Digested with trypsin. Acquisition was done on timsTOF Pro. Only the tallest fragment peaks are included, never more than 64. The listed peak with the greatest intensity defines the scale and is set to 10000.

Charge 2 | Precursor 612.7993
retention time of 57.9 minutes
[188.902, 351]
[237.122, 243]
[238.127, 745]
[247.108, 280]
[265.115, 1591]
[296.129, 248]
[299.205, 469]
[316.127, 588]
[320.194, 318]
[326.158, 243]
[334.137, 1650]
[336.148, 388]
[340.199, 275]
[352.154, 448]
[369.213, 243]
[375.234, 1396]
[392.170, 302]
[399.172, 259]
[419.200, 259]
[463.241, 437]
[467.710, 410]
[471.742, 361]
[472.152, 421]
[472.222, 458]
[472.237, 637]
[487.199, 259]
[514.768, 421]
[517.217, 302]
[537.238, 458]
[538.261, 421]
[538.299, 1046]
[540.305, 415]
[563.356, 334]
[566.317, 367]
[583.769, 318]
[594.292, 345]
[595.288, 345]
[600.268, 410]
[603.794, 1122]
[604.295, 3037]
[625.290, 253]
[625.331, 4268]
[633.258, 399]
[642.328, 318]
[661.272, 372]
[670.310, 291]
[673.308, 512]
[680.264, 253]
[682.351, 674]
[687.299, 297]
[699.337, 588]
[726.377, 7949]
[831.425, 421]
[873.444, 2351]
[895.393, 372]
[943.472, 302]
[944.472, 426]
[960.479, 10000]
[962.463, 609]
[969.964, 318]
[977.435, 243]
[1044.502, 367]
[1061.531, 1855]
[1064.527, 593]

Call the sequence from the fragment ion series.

Precursor neutral mass is 1223.584 Da (m/z 612.7993, charge state 2+).

Reading from the C-terminal end, the y series starts at water plus a proton (19.018):
y? 375.234: +356.216 = a stretch that the mass alone does not identify
y? 538.299: +163.065 = Y
y? 625.331: +87.032 = S
y? 726.377: +101.046 = T
y? 873.444: +147.067 = F
y? 960.479: +87.035 = S
y? 1061.531: +101.052 = T
Last y -> MH+ (whole peptide): 163.06 = Y

We read the b series from the N-terminus, starting from a proton (1.007):
b2 265.115: +264.108 = a gap consistent with T + Y
b3 352.154: +87.039 = S
b5 600.268: +248.114 = a gap consistent with F + T
b6 687.299: +87.031 = S

Reading, N- to C-terminus: YTSFTSY<356.216> (unresolved stretches are given as masses).

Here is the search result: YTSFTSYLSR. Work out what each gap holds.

LSR weighs 356.217, for the gap of 356.216.
Peptide mass: 1223.582 Da (calculated).

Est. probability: 0.99
Assigned peaks:
ion	m/z
y(8)+	960.479
y(6)+	726.377
y(5)+	625.331
precursor-NH3++	604.295
y(7)+	873.444
y(9)+	1061.531
b(3)-H2O+	334.137
b(2)+	265.115
y(3)+	375.234
precursor-H2O++	603.794
y(4)+	538.299
y(8)-NH3++	472.237
b(3)+	352.154
b(5)+	600.268
y(9)-NH3+	1044.502
y(8)-H2O++	471.742
b(6)+	687.299
b(2)-H2O+	247.108
a(2)+	237.122